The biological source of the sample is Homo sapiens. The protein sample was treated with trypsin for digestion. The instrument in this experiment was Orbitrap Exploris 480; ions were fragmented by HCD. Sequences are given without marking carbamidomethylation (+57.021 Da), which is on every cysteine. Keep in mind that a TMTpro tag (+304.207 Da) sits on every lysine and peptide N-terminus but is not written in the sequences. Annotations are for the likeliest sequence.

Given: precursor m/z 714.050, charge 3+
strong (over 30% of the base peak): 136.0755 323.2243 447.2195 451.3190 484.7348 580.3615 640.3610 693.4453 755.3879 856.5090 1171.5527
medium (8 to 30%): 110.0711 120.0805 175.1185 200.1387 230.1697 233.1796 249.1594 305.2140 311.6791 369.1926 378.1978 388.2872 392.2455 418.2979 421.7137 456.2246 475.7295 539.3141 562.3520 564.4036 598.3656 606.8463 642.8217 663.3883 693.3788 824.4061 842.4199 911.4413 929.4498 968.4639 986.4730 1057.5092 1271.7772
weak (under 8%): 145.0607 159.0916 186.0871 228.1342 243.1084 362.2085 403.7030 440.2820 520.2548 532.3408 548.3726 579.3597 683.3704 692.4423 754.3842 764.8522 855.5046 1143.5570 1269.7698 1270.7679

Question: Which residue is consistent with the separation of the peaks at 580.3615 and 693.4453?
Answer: The gap is 113.0838, which matches leucine or isoleucine (L/I), residue mass 113.0841.

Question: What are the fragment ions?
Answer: 451.3190 y1, 580.3615 y2, 693.4453 y3, 856.5090 y4, 693.3788 y10 2+, 392.2455 b1, 539.3141 b2, 640.3610 b3, 755.3879 b4, 842.4199 b5, 929.4498 b6, 986.4730 b7, 1057.5092 b8, 1171.5527 b9, 562.3520 y2-H2O, 824.4061 b5-H2O, 911.4413 b6-H2O, 968.4639 b7-H2O, 1143.5570 a9, 145.0607 internal SG, 186.0871 internal AN, 200.1387 internal NI-CO, 228.1342 internal NI, 243.1084 internal GAN, 120.0805 F immonium, 136.0755 Y immonium, 305.2140 cleaved tag

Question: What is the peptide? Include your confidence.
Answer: SFTDSSGANIYLEK
Probability correct: 0.99

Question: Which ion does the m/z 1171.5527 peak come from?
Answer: m/z 1171.5527 is labelled b9, which refers to the first 9 residues (SFTDSSGAN), charge 1+.

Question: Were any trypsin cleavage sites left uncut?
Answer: Count: 0.